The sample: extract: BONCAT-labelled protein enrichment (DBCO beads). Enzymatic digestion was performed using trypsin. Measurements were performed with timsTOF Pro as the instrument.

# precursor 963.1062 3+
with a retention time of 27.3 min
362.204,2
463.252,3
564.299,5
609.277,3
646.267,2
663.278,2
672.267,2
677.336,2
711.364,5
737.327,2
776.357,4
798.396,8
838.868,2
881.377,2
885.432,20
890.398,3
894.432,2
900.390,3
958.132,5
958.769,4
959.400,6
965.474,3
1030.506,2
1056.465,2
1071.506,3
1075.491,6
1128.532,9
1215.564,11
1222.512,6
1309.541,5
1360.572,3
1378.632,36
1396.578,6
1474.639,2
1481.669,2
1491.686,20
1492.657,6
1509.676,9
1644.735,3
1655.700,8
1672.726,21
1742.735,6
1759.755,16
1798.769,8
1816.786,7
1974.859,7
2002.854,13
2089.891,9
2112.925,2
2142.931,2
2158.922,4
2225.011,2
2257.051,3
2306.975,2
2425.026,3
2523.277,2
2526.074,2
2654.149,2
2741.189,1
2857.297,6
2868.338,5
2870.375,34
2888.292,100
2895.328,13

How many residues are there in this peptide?
Number of residues: 26.

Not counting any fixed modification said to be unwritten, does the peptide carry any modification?
Yes, the peptide carries oxidation on M10.

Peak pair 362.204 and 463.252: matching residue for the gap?
With a residue mass of 101.048, threonine (T) matches the gap of 101.048.

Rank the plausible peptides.
#1 REDDFLNNAM(+15.99)SSLYSGWSSFTTGASK [near certain, 99%]

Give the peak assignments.
y4: 362.204
y5: 463.252
y6: 564.299
b11-H2O²⁺: 646.267
b5: 663.278
y7: 711.364
b6: 776.357
y8: 798.396
y9: 885.432
b7: 890.398
b16-NH3²⁺: 900.390
y20²⁺: 1056.465
y10: 1071.506
b9: 1075.491
y11: 1128.532
y12: 1215.564
b10: 1222.512
b11: 1309.541
y13: 1378.632
b12: 1396.578
a13: 1481.669
b13-NH3: 1492.657
b13: 1509.676
a14: 1644.735
b14-NH3: 1655.700
b14: 1672.726
b15-NH3: 1742.735
b15: 1759.755
b16-H2O: 1798.769
b16: 1816.786
a17: 1974.859
b17: 2002.854
b18: 2089.891
b19-CH4SO: 2112.925
b19-H2O: 2158.922
y21: 2225.011
b20-NH3: 2306.975
b21: 2425.026
b22: 2526.074
b24: 2654.149
b25: 2741.189

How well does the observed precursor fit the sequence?
The error is +7.0 ppm, given a calculated m/z of 963.0995.

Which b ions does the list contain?
b5, b6, b7, b9, b10, b11, b12, b13, b14, b15, b16, b17, b18, b21, b22, b24 and b25.

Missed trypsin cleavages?
1 found, after R1.

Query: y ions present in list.
y4, y5, y6, y7, y8, y9, y10, y11, y12, y13, y20 and y21.